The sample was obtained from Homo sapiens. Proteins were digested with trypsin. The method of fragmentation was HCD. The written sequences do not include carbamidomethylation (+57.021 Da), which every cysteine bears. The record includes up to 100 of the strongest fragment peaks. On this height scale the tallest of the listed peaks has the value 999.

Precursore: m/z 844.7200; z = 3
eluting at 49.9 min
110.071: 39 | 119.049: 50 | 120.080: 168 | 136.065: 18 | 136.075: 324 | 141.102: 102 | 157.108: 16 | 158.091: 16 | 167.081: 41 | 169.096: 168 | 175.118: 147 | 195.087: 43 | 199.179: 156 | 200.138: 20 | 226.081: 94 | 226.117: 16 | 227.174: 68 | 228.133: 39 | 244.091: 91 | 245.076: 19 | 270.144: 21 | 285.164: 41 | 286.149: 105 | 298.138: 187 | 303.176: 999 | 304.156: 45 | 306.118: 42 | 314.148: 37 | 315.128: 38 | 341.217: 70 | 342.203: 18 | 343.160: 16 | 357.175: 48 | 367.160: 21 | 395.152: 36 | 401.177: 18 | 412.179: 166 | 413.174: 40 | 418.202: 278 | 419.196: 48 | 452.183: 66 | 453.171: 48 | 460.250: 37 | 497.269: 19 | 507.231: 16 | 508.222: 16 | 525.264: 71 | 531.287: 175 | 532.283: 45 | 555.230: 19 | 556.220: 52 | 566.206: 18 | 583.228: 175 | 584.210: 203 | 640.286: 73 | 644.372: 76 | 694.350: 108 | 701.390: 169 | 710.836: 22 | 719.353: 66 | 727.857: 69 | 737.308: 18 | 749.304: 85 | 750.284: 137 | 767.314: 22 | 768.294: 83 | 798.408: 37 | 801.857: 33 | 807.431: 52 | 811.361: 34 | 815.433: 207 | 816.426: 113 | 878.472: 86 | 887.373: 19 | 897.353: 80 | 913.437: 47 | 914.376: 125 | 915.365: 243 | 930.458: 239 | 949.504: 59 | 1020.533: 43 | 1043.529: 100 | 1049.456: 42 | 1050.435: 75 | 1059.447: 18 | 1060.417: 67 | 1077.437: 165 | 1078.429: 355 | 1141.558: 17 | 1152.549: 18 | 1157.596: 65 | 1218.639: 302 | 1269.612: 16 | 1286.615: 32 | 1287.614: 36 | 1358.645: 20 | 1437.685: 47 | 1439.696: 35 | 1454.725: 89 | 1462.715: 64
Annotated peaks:
175.12 y1 +R
303.18 y2 +Q
418.20 y3 +D
531.29 y4 +I
644.37 y5 +L
701.39 y6 +G
815.43 y7 +N
930.46 y8 +D
1043.53 y9 +L
1157.60 y10 +N
1286.62 y11 +E
1454.73 y13 +PA
727.86 y13^2+
195.09 b2 +HG
453.17 b4 +EQ[Deamidated]
584.21 b5 +M
768.29 b7 +PS
915.37 b8 +F
1078.43 b9 +Y
157.11 y1-H2O
158.09 y1-NH3
285.16 y2-H2O
286.15 y2-NH3
401.18 y3-NH3
798.41 y7-NH3
913.44 y8-NH3
1269.61 y11-NH3
1437.69 y13-NH3
719.35 y13-NH3^2+
306.12 b3-H2O
566.21 b5-H2O
750.28 b7-H2O
897.35 b8-H2O
1060.42 b9-H2O
1049.46 b19-NH3^2+
887.37 a8
1050.44 a9
141.10 int. PA-CO
169.10 int. PA
199.18 int. LI-CO
200.14 int. NL-CO
226.08 int. EN-H2O
227.17 int. LI
228.13 int. NL
244.09 int. EN
298.14 int. PAE
315.13 int. AEN
342.20 int. LID
343.16 int. NLD
357.18 int. ENL
412.18 int. PAEN
525.26 int. PAENL
640.29 int. PAENLD
110.07 Imm-H
120.08 Imm-F
136.08 Imm-Y
1287.61 y11 isotope
Matches:
#1 HGEQ[Deamidated]MPSFYPAENLDNGLIDQR (confidence 95%)
Modified residues: deamidation on Q4
Chemical formula: C109H162N30O38S
Mass error: -0.2 ppm
Protein match: Sterile alpha motif domain-containing protein 3 (SAMD3, Q8N6K7)
Residues: 102-123
Neutral mass: 2531.138 Da